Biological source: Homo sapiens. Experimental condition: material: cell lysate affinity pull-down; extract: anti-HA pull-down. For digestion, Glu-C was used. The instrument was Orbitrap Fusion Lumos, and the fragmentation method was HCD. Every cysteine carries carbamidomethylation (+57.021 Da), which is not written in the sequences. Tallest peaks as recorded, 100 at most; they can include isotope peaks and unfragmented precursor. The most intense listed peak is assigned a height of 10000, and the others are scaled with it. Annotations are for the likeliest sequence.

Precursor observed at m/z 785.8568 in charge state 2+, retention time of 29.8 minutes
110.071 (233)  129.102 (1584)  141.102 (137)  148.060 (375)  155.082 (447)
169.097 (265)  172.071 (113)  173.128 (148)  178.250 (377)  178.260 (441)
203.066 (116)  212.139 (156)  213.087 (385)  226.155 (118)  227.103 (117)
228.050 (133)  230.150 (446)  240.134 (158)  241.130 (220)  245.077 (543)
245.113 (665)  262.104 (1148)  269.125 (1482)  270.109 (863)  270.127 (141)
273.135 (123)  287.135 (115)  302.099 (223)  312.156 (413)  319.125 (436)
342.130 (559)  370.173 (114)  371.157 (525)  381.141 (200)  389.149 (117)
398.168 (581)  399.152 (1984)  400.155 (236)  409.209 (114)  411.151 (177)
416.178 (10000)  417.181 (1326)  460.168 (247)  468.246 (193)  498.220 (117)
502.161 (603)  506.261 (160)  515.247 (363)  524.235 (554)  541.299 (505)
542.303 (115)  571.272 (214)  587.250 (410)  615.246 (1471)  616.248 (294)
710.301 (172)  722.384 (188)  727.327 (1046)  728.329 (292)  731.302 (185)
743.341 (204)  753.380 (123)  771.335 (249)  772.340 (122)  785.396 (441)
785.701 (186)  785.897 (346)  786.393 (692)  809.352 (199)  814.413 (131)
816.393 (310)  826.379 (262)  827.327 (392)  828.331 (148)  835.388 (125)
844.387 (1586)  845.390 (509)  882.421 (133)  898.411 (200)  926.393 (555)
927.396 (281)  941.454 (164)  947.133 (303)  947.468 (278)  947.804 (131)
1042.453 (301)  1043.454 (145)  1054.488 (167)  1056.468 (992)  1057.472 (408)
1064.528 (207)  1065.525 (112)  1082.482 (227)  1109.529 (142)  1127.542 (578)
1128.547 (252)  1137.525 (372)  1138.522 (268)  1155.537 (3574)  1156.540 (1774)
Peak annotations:
| m/z | ion |
|---|---|
| 148.060 | y1+ |
| 262.104 | y2+ |
| 319.125 | y3+ |
| 416.178 | y4+ |
| 515.247 | y5+ |
| 727.327 | y7+ |
| 230.150 | b2+ |
| 571.272 | b5+ |
| 731.302 | b6+ |
| 844.387 | b7+ |
| 1056.468 | b9+ |
| 1155.537 | b10+ |
| 245.077 | y2-NH3+ |
| 302.099 | y3-NH3+ |
| 398.168 | y4-H2O+ |
| 399.152 | y4-NH3+ |
| 498.220 | y5-NH3+ |
| 710.301 | y7-NH3+ |
| 212.139 | b2-H2O+ |
| 826.379 | b7-H2O+ |
| 1137.525 | b10-H2O+ |
| 816.393 | a7+ |
| 1127.542 | a10+ |
| 155.082 | int. PG |
| 172.071 | int. GN |
| 213.087 | int. PD |
| 226.155 | int. KP |
| 227.103 | int. PE |
| 269.125 | int. PGN |
| 312.156 | int. PDV |
| 342.130 | int. PED |
| 389.149 | int. DCI |
| 409.209 | int. PDVP |
| 502.161 | int. PEDC |
| 615.246 | int. PEDCI |
| 270.127 | int. PGN 13C |
| 400.155 | y4-NH3+ 13C |
| 417.181 | y4+ 13C |
| 616.248 | int. PEDCI 13C |
| 728.329 | y7+ 13C |
| 845.390 | b7+ 13C |
| 1057.472 | b9+ 13C |
| 1128.547 | a10+ 13C |
| 1138.522 | b10-H2O+ 13C |
| 1156.540 | b10+ 13C |
Candidate: TKPEDCIPDVPGNE
Chance of being right: 0.98
Elemental formula: C65H103N17O26S | Theoretical neutral mass: 1569.6981 Da | Precursor error: +0.6 ppm | Share of listed intensity explained: 70% | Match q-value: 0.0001 | Species: Homo sapiens | Measured neutral mass: 1569.699 Da | Order taken from the database: T1-K2, P3-D5, P8-D9